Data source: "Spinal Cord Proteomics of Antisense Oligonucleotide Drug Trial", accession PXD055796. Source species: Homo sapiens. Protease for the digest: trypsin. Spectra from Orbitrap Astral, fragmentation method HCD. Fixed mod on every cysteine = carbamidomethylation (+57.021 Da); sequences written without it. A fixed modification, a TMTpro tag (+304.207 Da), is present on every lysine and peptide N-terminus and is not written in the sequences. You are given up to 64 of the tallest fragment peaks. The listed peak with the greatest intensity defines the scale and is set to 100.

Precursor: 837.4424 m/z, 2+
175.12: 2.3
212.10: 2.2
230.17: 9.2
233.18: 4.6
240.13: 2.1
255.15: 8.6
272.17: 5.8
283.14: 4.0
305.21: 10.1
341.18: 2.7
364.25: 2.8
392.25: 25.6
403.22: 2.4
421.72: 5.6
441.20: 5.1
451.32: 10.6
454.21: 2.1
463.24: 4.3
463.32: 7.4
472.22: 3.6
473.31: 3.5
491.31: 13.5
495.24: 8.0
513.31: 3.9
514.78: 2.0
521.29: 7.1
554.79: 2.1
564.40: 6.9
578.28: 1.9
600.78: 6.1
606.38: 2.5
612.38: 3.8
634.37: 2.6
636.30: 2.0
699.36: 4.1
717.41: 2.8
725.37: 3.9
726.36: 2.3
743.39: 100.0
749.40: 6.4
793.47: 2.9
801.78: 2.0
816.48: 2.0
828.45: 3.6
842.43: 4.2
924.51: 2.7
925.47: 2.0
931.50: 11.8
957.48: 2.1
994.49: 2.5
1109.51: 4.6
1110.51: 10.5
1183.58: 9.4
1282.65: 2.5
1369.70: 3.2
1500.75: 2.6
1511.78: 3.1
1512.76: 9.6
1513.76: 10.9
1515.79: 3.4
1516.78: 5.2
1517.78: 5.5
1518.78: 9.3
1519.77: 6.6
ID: SVPEVDPAATMPR (0.99)
Molecular formula: C66[13C]7H121N17[15N]2O23S; Backbone bonds with an ion: 8 of 12; Protein match: TOM1-like protein 2 (TOM1L2, Q6ZVM7); Species: Homo sapiens; Residues whose order the peaks leave open: P3-E4, P7-T10
Ion assignments: y1 at 175.12; int(PAA) at 240.13; y2-NH3 at 255.15; y2 at 272.17; cleaved tag at 305.21; int(PAAT) at 341.18; a1 at 364.25; b1 at 392.25; y3 at 403.22; int(PEVD) at 441.20; a2 at 463.32; int(PAATM) at 472.22; b2-H2O at 473.31; b2 at 491.31; b4 at 717.41; y7-H2O at 725.37; y7-NH3 at 726.36; y7 at 743.39; b5 at 816.48; b6 at 931.50; y9 at 957.48; y11 at 1183.58; y12 at 1282.65
Probable co-eluting peptide: SEIDMNDIK (2+, m/z 836.96): y1 at 451.32; b2 at 521.29; y2 at 564.40; b3 at 634.37; b4 at 749.40; y4 at 793.47; y5 at 924.51; b6 at 994.49; b7 at 1109.51